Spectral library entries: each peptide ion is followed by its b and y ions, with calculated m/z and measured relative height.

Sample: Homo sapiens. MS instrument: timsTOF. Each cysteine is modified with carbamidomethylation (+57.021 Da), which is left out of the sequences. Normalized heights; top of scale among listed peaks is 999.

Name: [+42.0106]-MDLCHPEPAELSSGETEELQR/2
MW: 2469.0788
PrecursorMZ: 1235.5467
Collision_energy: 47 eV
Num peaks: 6
699.259 673 b5
775.394 586 y6
796.312 999 b6
925.354 673 b7
1248.607 456 y11
1509.635 445 b13

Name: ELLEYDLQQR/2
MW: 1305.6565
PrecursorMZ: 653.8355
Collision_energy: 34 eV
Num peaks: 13
243.134 238 b2
303.178 264 y2
356.218 718 b3
431.236 347 y3
485.261 176 b4
544.320 116 y4
648.324 116 b5
659.347 999 y5
822.410 575 y6
951.453 328 y7
1004.494 156 b8
1064.537 266 y8
1177.621 124 y9

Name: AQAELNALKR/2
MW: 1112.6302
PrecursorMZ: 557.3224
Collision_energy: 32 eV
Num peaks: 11
271.140 409 b3
303.214 102 y2
400.183 164 b4
487.335 330 y4
601.378 312 y5
698.347 123 b7
714.462 736 y6
811.431 164 b8
843.505 152 y7
914.542 999 y8
939.526 137 b9

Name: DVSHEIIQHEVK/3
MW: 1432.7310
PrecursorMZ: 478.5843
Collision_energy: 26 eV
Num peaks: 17
256.645 343 y4^2
439.194 360 b4
512.283 999 y4
566.809 639 y9^2
568.236 417 b5
594.786 556 b10^2
610.325 582 y10^2
640.341 135 y5
644.320 408 b11^2
659.859 395 y11^2
681.320 321 b6
753.425 152 y6
794.404 217 b7
866.509 278 y7
922.463 126 b8
995.552 278 y8
1059.522 156 b9

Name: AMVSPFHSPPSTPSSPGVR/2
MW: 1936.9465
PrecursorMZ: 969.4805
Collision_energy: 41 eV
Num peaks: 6
770.365 792 b7
800.426 999 y8
857.397 369 b8
1081.564 361 y11
1168.596 238 y12
1305.655 522 y13

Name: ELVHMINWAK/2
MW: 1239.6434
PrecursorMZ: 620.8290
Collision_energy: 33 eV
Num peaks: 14
218.150 781 y2
342.202 944 b3
404.229 718 y3
479.261 490 b4
518.272 400 y4
610.302 218 b5
631.356 536 y5
723.386 981 b6
762.397 954 y6
837.429 999 b7
899.456 345 y7
998.524 336 y8
1023.508 672 b8
1094.545 409 b9

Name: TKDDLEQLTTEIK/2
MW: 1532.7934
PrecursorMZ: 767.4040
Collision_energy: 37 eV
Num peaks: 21
230.150 785 b2
260.197 914 y2
345.177 401 b3
389.239 632 y3
460.204 819 b4
490.287 837 y4
573.288 743 b5
591.335 973 y5
702.330 683 b6
704.419 999 y6
830.389 521 b7
832.477 862 y7
943.473 282 b8
961.520 692 y8
1044.521 563 b9
1074.604 444 y9
1145.568 726 b10
1189.631 410 y10
1274.611 393 b11
1304.658 427 y11
1387.695 435 b12

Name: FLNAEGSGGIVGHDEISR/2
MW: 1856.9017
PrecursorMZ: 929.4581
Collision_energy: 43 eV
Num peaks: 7
375.203 869 b3
575.282 999 b5
619.305 759 y5
756.363 819 y6
813.385 390 y7
912.453 579 y8
946.463 320 b10

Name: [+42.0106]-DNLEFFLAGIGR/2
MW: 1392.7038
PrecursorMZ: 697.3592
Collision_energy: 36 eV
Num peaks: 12
272.088 680 b2
385.172 568 b3
402.246 887 y4
473.283 939 y5
514.214 999 b4
586.367 887 y6
661.283 542 b5
733.436 474 y7
808.351 560 b6
880.504 482 y8
1009.547 594 y9
1122.631 715 y10

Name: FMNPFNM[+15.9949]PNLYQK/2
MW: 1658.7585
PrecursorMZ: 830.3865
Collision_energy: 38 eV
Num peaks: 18
275.171 420 y2
279.116 396 b2
393.159 761 b3
438.235 230 y3
490.212 682 b4
551.319 634 y4
637.280 444 b5
665.362 611 y5
751.323 547 b6
762.414 999 y6
898.359 658 b7
909.450 682 y7
1023.493 452 y8
1109.454 309 b9
1170.561 682 y9
1222.538 230 b10
1267.614 357 y10
1381.657 254 y11

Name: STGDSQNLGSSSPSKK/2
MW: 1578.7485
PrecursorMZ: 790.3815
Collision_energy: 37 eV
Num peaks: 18
361.135 368 b4
362.240 264 y3
448.167 616 b5
459.293 999 y4
576.226 743 b6
633.357 368 y6
690.269 503 b7
720.389 400 y7
777.410 527 y8
803.353 248 b8
860.374 887 b9
890.494 400 y9
947.406 336 b10
1004.537 536 y10
1034.438 336 b11
1121.471 288 b12
1132.596 352 y11
1219.628 431 y12

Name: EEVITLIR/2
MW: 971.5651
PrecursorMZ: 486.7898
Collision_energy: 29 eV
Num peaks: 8
259.092 394 b2
288.203 241 y2
358.161 179 b3
401.287 430 y3
502.335 999 y4
615.419 992 y5
714.487 251 y6
843.530 132 y7

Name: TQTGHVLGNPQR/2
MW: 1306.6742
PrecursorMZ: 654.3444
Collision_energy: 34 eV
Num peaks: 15
230.114 644 b2
331.161 343 b3
388.183 402 b4
400.230 692 y3
514.273 242 y4
525.242 934 b5
571.295 792 y5
624.310 372 b6
684.379 999 y6
737.394 384 b7
783.447 183 y7
908.458 508 b9
920.506 230 y8
977.528 816 y9
1078.575 355 y10